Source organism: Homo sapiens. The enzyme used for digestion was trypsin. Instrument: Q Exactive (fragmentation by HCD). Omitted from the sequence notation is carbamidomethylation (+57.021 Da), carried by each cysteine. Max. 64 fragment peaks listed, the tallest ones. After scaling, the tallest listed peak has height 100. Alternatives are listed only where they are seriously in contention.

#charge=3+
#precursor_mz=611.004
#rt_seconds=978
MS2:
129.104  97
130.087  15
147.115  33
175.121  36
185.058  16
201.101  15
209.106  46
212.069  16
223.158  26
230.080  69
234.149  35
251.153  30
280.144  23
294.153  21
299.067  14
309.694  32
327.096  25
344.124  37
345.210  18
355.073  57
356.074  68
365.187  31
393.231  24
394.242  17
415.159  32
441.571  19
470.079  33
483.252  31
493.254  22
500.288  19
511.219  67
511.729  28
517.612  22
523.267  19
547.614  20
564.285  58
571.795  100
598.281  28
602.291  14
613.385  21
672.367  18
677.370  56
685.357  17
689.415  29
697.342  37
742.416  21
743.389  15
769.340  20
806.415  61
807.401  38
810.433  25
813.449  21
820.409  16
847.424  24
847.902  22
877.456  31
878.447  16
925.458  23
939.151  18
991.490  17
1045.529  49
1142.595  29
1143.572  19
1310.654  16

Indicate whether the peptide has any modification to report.
The answer is no.

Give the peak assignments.
147.115 → y1
234.149 → y2
820.409 → y7
1045.529 → y9
523.267 → y9++
1142.595 → y10
571.795 → y10++
1310.654 → y12
209.106 → b2
280.144 → b3
393.231 → b4
309.694 → b6++
689.415 → b7
345.210 → b7++
129.104 → y1-H2O
130.087 → y1-NH3

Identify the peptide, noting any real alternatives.
HAAIKPAPPQTEQVESK (confidence 0.99)